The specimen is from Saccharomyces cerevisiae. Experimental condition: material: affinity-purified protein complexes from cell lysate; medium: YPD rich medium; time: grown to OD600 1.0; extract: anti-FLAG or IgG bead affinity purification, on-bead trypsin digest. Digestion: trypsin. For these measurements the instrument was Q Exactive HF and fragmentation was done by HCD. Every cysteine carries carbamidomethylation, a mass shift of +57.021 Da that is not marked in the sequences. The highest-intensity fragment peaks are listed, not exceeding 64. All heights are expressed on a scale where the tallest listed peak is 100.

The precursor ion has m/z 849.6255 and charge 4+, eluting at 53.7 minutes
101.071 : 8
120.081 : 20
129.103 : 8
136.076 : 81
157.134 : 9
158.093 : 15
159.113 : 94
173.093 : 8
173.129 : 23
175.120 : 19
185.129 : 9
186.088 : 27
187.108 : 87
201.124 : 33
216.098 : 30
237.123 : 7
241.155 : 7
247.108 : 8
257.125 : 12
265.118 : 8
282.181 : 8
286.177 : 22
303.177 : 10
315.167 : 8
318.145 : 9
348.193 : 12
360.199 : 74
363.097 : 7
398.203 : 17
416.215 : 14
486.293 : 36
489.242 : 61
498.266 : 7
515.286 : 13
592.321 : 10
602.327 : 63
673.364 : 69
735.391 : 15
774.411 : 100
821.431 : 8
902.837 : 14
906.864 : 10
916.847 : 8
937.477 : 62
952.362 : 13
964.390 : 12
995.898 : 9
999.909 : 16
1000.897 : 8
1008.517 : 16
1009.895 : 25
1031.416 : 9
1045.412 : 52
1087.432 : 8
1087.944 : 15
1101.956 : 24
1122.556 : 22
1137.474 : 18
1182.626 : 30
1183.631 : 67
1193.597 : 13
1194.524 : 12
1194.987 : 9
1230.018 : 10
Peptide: SVVSCDIECHFHNDTGCAIANAYTALEGGAR
Estimated confidence: 99%
Also possible: nothing close
Modifications: only the fixed ones | Elemental formula: C140H215N43O50S3 | Theoretical neutral mass: 3394.4765 Da | Mass error: -1.1 ppm | Explained intensity: 68% | Backbone bonds with an ion: 15 of 30 | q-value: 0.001 | Precursor neutral mass: 3394.473 Da
Ions assigned: {"y1": 175.120, "y3": 303.177, "y4": 360.199, "y5": 489.242, "y6": 602.327, "y7": 673.364, "y8": 774.411, "y9": 937.477, "y10": 1008.517, "y11": 1122.556, "y12": 1193.597, "b2": 187.108, "b3": 286.177, "b17^2+": 1009.895, "b18^2+": 1045.412, "b19^2+": 1101.956, "b20^2+": 1137.474, "b22^2+": 1230.018, "y1-17": 158.093, "b17-18^2+": 1000.897, "a2": 159.113, "internal AI-28": 157.134, "internal TA": 173.093, "internal AI": 185.129, "internal AN": 186.088, "internal YT-28": 237.123, "internal YT-18": 247.108, "internal ANA": 257.125, "internal YT": 265.118, "internal SCD": 363.097, "imm F": 120.081, "imm Y": 136.076}